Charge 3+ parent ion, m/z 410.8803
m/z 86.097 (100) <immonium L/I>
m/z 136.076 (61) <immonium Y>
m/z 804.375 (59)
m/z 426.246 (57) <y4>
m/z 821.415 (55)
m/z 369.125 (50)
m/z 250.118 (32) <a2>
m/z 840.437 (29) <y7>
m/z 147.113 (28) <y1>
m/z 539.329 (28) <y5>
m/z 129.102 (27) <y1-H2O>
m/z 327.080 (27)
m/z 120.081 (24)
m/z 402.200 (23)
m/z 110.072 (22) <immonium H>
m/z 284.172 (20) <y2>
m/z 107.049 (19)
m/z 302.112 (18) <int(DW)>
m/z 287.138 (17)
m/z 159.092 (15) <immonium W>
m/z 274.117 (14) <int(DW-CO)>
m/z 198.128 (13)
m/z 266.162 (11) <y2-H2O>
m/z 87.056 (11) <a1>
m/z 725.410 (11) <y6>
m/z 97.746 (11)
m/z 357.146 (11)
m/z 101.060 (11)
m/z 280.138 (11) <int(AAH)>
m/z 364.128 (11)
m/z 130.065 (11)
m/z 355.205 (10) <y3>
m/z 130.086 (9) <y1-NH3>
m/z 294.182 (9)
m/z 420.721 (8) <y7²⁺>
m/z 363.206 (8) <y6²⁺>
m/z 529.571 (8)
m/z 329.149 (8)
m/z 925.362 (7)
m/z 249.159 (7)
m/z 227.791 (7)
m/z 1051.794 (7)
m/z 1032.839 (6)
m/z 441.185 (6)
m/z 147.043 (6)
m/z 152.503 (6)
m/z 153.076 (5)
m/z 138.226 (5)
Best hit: NYIDWLAAHK
Estimated confidence: very high
Modifications: none; Molecular formula: C58H83N15O15; Mass error: -0.2 ppm

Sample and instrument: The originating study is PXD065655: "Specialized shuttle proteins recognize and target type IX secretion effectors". The sample was taken from Flavobacterium johnsoniae. Recorded for this sample: strain: CJ1827 (streptomycin-resistant derivative of ATCC 17061); material: cell lysate; medium: Casitone Yeast Extract (CYE); extract: anti-GFP co-immunoprecipitation after DSSO cross-linking. Proteolysis was carried out with trypsin. Data were collected on Q Exactive Plus. Multiply charged fragments may be listed at their singly charged m/z, since the data were charge-deconvoluted.